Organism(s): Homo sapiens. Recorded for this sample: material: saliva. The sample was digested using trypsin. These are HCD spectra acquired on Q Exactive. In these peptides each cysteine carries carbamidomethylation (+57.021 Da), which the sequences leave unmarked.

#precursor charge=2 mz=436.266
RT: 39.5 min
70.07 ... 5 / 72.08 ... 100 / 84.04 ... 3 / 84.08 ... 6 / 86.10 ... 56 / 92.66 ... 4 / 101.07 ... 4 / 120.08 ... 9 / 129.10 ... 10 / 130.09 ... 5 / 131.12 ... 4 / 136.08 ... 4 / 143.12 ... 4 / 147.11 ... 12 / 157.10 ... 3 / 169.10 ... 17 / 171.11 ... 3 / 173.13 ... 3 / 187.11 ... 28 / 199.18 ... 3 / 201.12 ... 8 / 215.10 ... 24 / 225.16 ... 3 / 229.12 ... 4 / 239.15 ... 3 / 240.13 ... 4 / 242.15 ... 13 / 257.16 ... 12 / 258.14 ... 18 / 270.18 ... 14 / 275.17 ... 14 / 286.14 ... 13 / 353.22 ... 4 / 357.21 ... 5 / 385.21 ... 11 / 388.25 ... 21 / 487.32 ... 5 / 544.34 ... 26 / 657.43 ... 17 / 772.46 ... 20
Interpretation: VDLGVLQK (confidence 99%)
From protein: BPI fold-containing family A member 2 (BPIFA2, Q96DR5)
Position in protein: 60-67
Taxon: Homo sapiens
Order taken from the database: none
Annotation: 147.11: y1+ +K, 275.17: y2+ +Q, 388.25: y3+ +L, 487.32: y4+ +V, 544.34: y5+ +G, 657.43: y6+ +L, 772.46: y7+ +D, 215.10: b2+ +VD, 385.21: b4+ +LG, 129.10: y1-H2O+, 130.09: y1-NH3+, 257.16: y2-H2O+, 258.14: y2-NH3+, 187.11: a2+, 357.21: a4+, 143.12: int LG-CO, 157.10: int GV, 171.11: int LG, 201.12: int DL-CO, 229.12: int DL, 242.15: int LQ, 270.18: int LGV, 286.14: int DLG, 72.08: immonium V, 84.04: immonium Q-NH3, 84.08: immonium K-NH3, 86.10: immonium L/I, 101.07: immonium Q